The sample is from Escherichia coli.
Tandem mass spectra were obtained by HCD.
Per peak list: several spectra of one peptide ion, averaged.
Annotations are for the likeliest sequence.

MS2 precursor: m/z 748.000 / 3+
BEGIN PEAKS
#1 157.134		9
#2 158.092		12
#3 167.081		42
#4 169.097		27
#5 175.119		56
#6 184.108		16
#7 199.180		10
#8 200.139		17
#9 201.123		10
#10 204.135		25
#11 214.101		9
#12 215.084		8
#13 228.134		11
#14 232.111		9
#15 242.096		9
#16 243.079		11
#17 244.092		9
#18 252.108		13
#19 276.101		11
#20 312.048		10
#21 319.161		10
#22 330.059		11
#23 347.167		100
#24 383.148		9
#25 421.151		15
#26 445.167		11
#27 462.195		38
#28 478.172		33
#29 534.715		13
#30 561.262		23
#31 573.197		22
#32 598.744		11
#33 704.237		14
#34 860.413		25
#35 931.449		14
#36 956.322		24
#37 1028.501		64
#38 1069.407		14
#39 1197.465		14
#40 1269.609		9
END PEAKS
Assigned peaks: 347.167 = y3+, 1028.501 = y10+, 175.119 = y1+, 462.195 = y4+, 478.172 = b8-H2O++, 169.097 = internal PA, 860.413 = y8+, 956.322 = b8-NH3+, 561.262 = y5+, 573.197 = b5-H2O+, 200.139 = internal NL-CO, 421.151 = b7-H2O++, 1069.407 = b9-NH3+, 1197.465 = b10-NH3+, 931.449 = y9+, 704.237 = b6-H2O+, 252.108 = internal HN, 534.715 = b9-H2O++, 158.092 = y1-NH3+, 598.744 = b10-H2O++, 445.167 = y4-NH3+, 228.134 = internal NL, 243.079 = b2-NH3+, 242.096 = b2-H2O+, 383.148 = internal MHN, 232.111 = a2+
Call: QMESDMHNLQPAIGEVN[Deamidated]GDR - strong
PTMs: deamidation on N17
Chemical formula: C90H144N28O35S2
Share of listed intensity explained: 76%
Bond coverage: 7 of 19